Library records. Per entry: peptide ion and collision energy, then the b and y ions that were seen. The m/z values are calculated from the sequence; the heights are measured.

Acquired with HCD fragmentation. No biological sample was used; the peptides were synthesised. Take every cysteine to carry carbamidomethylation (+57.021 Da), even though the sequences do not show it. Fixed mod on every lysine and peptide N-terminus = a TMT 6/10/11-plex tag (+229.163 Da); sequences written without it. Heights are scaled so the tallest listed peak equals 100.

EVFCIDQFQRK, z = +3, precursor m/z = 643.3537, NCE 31
359.213  9 "b_1"
376.276  9 "y_1"
458.281  7 "b_2"
468.285  100 "y_5++"
525.798  1 "y_6++"
582.340  2 "y_7++"
605.350  7 "b_3"
662.356  3 "y_8++"
735.890  9 "y_9++"
765.380  11 "b_4"
776.893  3 "b_10++"
785.424  13 "y_10++"
878.464  7 "b_5"
935.562  1 "y_5"
993.491  49 "b_6"
1050.589  1 "y_6"
1121.550  4 "b_7"
1268.618  1 "b_8"

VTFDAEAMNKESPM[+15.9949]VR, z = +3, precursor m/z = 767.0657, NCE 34
175.119  85 "y_1"
274.187  23 "y_2"
329.239  92 "b_1"
430.286  31 "b_2"
518.276  8 "y_4"
577.355  15 "b_3"
605.308  23 "y_5"
692.382  100 "b_4"
704.368  15 "y_10++"
763.419  23 "b_5"
783.424  31 "b_10++"
804.408  38 "y_12++"
847.945  46 "b_11++"
891.461  38 "b_12++"
892.461  31 "b_6"
963.498  15 "b_7"
985.979  15 "y_15++"

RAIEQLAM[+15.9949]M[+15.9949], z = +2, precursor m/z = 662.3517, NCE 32
166.053  31 "y_1"
313.089  34 "y_2"
350.221  10 "b_4++"
384.126  10 "y_3"
386.271  6 "b_1"
414.250  27 "b_5++"
470.793  44 "b_6++"
497.210  3 "y_4"
506.311  100 "b_7++"
570.393  6 "b_3"
579.829  42 "b_8++"
699.435  25 "b_4"
827.494  28 "b_5"
940.578  35 "b_6"
1011.615  59 "b_7"
1158.650  8 "b_8"

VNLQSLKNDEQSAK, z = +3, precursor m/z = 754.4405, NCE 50
329.239  71 "b_1"
376.276  36 "y_1"
443.282  100 "b_2"
447.313  18 "y_2"
534.345  19 "y_3"
556.366  31 "b_3"
662.403  6 "y_4"
678.424  1 "b_8++"
684.424  35 "b_4"
735.938  3 "b_9++"
771.456  22 "b_5"
791.446  10 "y_5"
800.459  2 "b_10++"
884.540  7 "b_6"
906.473  3 "y_6"
1020.516  3 "y_7"

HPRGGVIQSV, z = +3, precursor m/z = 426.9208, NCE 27
118.086  16 "y_1"
205.118  32 "y_2"
367.229  3 "b_1"
417.251  32 "b_6++"
473.793  80 "b_7++"
537.822  100 "b_8++"
581.338  33 "b_9++"
833.494  2 "b_6"
946.578  2 "b_7"

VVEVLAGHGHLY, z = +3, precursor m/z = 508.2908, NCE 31
182.081  9 "y_1"
295.165  6 "y_2"
313.656  5 "y_5++"
329.239  5 "b_1"
342.167  4 "y_6++"
377.685  7 "y_7++"
428.307  11 "b_2"
432.224  10 "y_3"
434.227  5 "y_8++"
489.246  8 "y_4"
517.813  5 "b_8++"
546.324  17 "b_9++"
557.350  83 "b_3"
614.854  41 "b_10++"
626.305  9 "y_5"
656.418  100 "b_4"
671.396  4 "b_11++"
683.326  24 "y_6"
754.363  36 "y_7"
769.502  24 "b_5"
840.539  7 "b_6"
867.447  11 "y_8"
897.561  10 "b_7"
966.516  2 "y_9"
1034.620  2 "b_8"
1091.641  5 "b_9"

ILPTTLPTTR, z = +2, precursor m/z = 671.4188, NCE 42
175.119  30 "y_1"
276.167  7 "y_2"
294.179  1 "y_5++"
343.254  100 "b_1"
377.214  4 "y_3"
395.227  11 "y_7++"
456.338  57 "b_2"
474.267  22 "y_4"
553.391  1 "b_3"
587.351  6 "y_5"
654.439  8 "b_4"
688.399  6 "y_6"
755.486  21 "b_5"
789.446  5 "y_7"
868.570  7 "b_6"
886.499  49 "y_8"
999.583  22 "y_9"

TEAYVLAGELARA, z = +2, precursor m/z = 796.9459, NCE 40
246.156  15 "y_2"
317.193  11 "y_3"
331.218  41 "b_1"
430.277  39 "y_4"
460.260  77 "b_2"
531.298  76 "b_3"
559.320  4 "y_5"
616.341  19 "y_6"
687.378  19 "y_7"
694.361  100 "b_4"
752.422  9 "b_12++"
793.429  98 "b_5"
800.462  25 "y_8"
899.531  16 "y_9"
906.513  35 "b_6"
977.551  15 "b_7"
1034.572  13 "b_8"
1062.594  25 "y_10"
1133.631  25 "y_11"
1163.615  18 "b_9"
1262.674  15 "y_12"
1276.699  2 "b_10"
1347.736  3 "b_11"